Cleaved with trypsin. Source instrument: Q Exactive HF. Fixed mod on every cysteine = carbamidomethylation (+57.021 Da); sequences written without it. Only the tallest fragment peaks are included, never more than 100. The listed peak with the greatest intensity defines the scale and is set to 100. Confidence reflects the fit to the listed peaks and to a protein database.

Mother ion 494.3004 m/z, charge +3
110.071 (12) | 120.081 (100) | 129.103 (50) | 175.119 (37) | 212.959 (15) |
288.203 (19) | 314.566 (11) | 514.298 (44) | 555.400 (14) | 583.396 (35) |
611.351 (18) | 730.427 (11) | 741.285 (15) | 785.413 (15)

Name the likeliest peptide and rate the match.
LRLSILSSPPELR [confident]

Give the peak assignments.
175.119 (y1); 288.203 (y2); 514.298 (y4); 555.400 (a5); 583.396 (b5); 611.351 (y5); 785.413 (y7)

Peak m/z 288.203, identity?
The signal at m/z 288.203 corresponds to y2, namely the last 2 residues (LR), charge 1+.

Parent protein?
NDP-hexose 4-ketoreductase (NS220_05390, A0A147EZZ6, Microbacterium testaceum), residues 411 to 423 (shared; other genes: 5).

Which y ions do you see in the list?
y1, y2, y4, y5 and y7.